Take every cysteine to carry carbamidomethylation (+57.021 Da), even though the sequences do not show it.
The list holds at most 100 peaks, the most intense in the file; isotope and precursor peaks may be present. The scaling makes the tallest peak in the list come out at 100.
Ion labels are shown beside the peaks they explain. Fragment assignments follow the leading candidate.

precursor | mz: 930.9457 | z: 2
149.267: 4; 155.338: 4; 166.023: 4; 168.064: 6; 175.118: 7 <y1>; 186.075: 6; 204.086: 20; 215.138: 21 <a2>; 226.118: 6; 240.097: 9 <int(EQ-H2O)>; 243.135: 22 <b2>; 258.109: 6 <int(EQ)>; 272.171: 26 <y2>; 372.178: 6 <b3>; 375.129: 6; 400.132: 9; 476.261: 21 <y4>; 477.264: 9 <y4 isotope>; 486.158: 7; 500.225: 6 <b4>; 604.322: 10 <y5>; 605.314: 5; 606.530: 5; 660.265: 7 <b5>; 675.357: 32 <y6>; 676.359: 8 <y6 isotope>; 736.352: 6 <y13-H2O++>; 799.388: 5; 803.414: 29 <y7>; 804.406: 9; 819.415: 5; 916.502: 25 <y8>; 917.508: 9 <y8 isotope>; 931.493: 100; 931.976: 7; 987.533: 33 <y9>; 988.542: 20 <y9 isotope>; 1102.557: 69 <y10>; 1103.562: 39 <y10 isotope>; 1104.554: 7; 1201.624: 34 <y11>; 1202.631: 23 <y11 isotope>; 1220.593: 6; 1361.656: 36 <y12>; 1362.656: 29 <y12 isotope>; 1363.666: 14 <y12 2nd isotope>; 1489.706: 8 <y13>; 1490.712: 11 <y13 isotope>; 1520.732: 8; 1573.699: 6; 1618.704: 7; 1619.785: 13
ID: LEEQCVDALQAQGFPR
P(correct): 0.99
Alternatives: none in contention
Modifications: only the fixed ones
Elemental formula: C79H125N23O27S
Mass error: -3.6 ppm
Matched intensity: 69%
From protein: 5-oxoprolinase (OPLAH, O14841)
Protein positions: 554-569
Protein's organism: Homo sapiens
Measured neutral mass: 1859.877 Da

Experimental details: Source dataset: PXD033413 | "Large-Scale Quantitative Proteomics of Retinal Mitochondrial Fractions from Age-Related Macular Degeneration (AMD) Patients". Source species: Homo sapiens. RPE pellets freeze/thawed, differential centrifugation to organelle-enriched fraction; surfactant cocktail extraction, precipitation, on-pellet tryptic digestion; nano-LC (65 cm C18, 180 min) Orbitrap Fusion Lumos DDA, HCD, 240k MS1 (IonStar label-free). Conditions of this sample: material: retinal pigment epithelium, organelle-enriched fraction; clinical group: early AMD (Minnesota Grading System stage 2). The enzyme used for digestion was trypsin. The peptides were measured on Orbitrap Fusion Lumos.